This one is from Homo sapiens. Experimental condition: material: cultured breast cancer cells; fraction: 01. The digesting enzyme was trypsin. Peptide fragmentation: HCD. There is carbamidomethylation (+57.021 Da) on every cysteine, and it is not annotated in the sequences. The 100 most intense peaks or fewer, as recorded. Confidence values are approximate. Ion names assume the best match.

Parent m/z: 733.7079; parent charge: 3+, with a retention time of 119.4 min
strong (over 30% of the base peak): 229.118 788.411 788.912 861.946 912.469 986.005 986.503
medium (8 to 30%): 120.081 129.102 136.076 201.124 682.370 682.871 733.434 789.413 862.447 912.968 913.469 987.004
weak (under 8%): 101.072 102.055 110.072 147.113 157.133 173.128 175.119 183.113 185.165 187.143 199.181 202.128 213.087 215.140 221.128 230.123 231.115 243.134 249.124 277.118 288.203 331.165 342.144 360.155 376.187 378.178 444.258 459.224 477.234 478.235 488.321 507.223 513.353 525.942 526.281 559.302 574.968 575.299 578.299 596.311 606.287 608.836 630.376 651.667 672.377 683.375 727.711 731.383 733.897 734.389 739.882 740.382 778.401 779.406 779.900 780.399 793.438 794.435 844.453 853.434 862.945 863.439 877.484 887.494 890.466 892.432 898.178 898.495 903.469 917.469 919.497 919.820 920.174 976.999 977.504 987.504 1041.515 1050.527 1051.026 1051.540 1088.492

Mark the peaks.
175.119: y1 +R, 488.321: y4 +LIS, 444.258: y8(2+), 559.302: y10(2+) +TE, 608.836: y11(2+) +V, 682.370: y12(2+) +F, 739.882: y13(2+) +D, 788.411: y14(2+) +P, 861.946: y15(2+) +F, 912.469: y16(2+) +T, 986.005: y17(2+) +F, 1050.527: y18(2+) +E, 229.118: b2 +VE, 376.187: b3 +F, 477.234: b4 +T, 779.406: y14-H2O(2+), 779.900: y14-NH3(2+), 853.434: y15-NH3(2+), 903.469: y16-H2O(2+), 976.999: y17-H2O(2+), 1041.515: y18-H2O(2+), 459.224: b4-H2O, 606.287: b5-H2O, 201.124: a2, 727.711: p-H2O(3+), 213.087: internal PD, 221.128: internal FT-CO, 231.115: internal FT-H2O, 249.124: internal FT, 277.118: internal EF, 360.155: internal FPD, 507.223: internal FPDF, 102.055: immonium E, 120.081: immonium F, 202.128: a2 isotope, 230.123: b2 isotope, 478.235: b4 isotope, 682.871: y12(2+) isotope, 683.375: y12(2+) 2nd isotope, 740.382: y13(2+) isotope, 780.399: y14-NH3(2+) isotope, 788.912: y14(2+) isotope, 789.413: y14(2+) 2nd isotope, 862.447: y15(2+) isotope, 862.945: y15(2+) 2nd isotope, 863.439: y15(2+) 3rd isotope, 912.968: y16(2+) isotope, 913.469: y16(2+) 2nd isotope, 977.504: y17-H2O(2+) isotope, 986.503: y17(2+) isotope, 987.004: y17(2+) 2nd isotope, 987.504: y17(2+) 3rd isotope, 1051.026: y18(2+) isotope

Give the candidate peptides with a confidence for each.
#1 VEFTFPDFVTEGARDLISR [0.99]

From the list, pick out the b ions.
b2, b3 and b4.

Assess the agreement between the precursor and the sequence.
Calc. m/z 733.7075, error +0.5 ppm.

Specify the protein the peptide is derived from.
Aurora kinase A (AURKA, O14965), residues 344 to 362.

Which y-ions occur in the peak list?
y1, y4, y8, y10, y11, y12, y13, y14, y15, y16, y17 and y18.